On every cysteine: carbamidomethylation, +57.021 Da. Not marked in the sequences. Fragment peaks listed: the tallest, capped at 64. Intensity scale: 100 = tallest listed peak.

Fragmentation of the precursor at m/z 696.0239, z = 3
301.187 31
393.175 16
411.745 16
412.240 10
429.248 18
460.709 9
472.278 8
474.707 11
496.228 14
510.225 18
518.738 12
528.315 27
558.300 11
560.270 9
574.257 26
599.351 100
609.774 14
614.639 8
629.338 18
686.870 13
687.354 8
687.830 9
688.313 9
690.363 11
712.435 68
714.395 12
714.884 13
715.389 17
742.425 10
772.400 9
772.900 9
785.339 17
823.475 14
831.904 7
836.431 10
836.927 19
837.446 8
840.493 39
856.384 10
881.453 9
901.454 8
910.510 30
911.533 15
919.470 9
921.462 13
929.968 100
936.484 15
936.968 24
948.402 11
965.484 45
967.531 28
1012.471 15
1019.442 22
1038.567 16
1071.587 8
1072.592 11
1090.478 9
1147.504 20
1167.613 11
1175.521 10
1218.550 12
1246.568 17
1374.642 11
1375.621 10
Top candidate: GVAPVDRSDDYAQIAVQGPK
Match confidence: 0.99
Alternative assignments: -
Mods: none; Calculated mass: 2085.0491 Da; Precursor mass error: +0.4 ppm; Matched intensity: 47%; Bond coverage: 12 of 19; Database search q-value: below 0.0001; Source protein: Aminomethyltransferase (gcvT, A0AAE6FZX4); Species: Myxococcus xanthus; Order not shown by the fragments: G1-V2, D6-D10, G18-K20
Labelled peaks:
929.968 y17²⁺
599.351 y6
712.435 y7
965.484 y18²⁺
840.493 y8
301.187 y3
528.315 y5
429.248 y4
1246.568 b12
911.533 y9
1012.471 b10
823.475 y8-NH3
921.462 y17-NH3²⁺
1374.642 b13
412.240 y8-NH3²⁺
1175.521 b11
881.453 y16²⁺
831.904 y15²⁺

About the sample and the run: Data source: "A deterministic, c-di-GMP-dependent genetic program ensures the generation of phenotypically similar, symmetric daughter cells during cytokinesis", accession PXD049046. Sample source (organism): Myxococcus xanthus. Recorded for this sample: material: cells; treatment: biotin 100 µM and cephalexin 35 µg/ml; time: 4 h; medium: 1% CTT liquid medium; extract: streptavidin enrichment of biotinylated proteins, on-bead tryptic digest. Enzyme: trypsin. Acquisition: HCD on Orbitrap Exploris 480.